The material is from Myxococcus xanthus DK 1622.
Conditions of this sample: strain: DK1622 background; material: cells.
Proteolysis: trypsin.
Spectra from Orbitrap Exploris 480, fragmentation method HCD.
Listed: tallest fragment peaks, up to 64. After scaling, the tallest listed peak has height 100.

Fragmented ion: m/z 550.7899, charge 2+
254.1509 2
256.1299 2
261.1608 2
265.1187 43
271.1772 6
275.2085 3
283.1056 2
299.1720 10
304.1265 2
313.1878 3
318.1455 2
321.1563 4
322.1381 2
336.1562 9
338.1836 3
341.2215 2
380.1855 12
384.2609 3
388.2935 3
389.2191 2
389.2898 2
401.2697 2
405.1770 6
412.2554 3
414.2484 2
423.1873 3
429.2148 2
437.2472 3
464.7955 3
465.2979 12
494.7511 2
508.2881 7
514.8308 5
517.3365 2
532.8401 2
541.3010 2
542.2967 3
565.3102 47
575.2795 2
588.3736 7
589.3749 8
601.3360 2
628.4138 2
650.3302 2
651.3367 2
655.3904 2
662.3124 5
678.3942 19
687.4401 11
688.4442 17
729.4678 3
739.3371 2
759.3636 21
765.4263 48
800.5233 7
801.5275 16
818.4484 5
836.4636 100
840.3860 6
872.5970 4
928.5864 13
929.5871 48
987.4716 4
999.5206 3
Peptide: TYASLGAVYR [99%]
Modified residues: none
Molecular formula: C50H77N13O15
Precursor error: -0.9 ppm
Matched intensity: 53%
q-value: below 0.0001
Protein's organism: Myxococcus xanthus
Measured neutral mass: 1099.565 Da
Peak assignments: 836.46 (y8); 765.43 (y7); 565.31 (y5); 265.12 (b2); 678.39 (y6); 336.16 (b3); 508.29 (y4); 405.18 (b4-18); 818.45 (y8-18); 321.16 (y2-17); 338.18 (y2); 437.25 (y3); 999.52 (y9); 423.19 (b4); 575.28 (b6-18); 341.22 (internal LGAV); 322.14 (internal YAS); 318.15 (b3-18)
Apparently also in the isolation window: AVGAIVAELKK, charge 2, m/z 549.85; its peaks: 275.21 (y2); 299.17 (b4); 388.29 (y3); 412.26 (b5); 517.34 (y4); 588.37 (y5); 687.44 (y6); 800.52 (y7); 928.59 (y9)